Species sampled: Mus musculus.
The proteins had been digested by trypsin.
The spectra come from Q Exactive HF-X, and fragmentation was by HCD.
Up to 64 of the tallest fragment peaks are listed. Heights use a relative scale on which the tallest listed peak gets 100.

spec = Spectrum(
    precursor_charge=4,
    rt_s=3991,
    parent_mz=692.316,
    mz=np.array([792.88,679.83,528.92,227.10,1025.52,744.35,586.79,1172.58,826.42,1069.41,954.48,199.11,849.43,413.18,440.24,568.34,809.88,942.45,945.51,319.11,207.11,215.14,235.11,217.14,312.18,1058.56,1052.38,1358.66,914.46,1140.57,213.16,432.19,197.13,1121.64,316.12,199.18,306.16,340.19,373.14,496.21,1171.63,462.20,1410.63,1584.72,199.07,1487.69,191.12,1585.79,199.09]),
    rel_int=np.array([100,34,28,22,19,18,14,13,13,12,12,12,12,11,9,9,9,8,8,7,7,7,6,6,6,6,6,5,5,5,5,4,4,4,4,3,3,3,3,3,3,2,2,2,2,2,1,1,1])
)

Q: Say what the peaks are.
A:
y(2): 312.18
y(3): 440.24
y(4): 568.34
y(6): 826.42
y(7): 954.48
y(8): 1025.52
y(9): 1172.58
y(9)++: 586.79
y(10): 1358.66
y(10)++: 679.83
y(11): 1487.69
y(11)++: 744.35
y(12)++: 792.88
y(12)+++: 528.92
y(13)++: 849.43
y(15)++: 942.45
b(2): 235.11
b(4): 496.21
b(9): 1069.41
y(5)-H2O++: 340.19
b(9)-NH3: 1052.38
a(2): 207.11
internal PE-CO: 199.11
internal PE: 227.10
internal EEG: 316.12
internal NEE: 373.14
internal PEW: 413.18
internal AFNE: 462.20

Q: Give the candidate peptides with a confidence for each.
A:
1. YAFNEEEGELPEWFAQEEKQHR | firm

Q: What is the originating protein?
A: pre-rRNA 2'-O-ribose RNA methyltransferase FTSJ3 (Ftsj3, Q9DBE9), residues 683 to 704.

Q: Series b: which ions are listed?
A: b2, b4 and b9.

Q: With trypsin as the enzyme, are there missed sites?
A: 1, C-terminal to K19.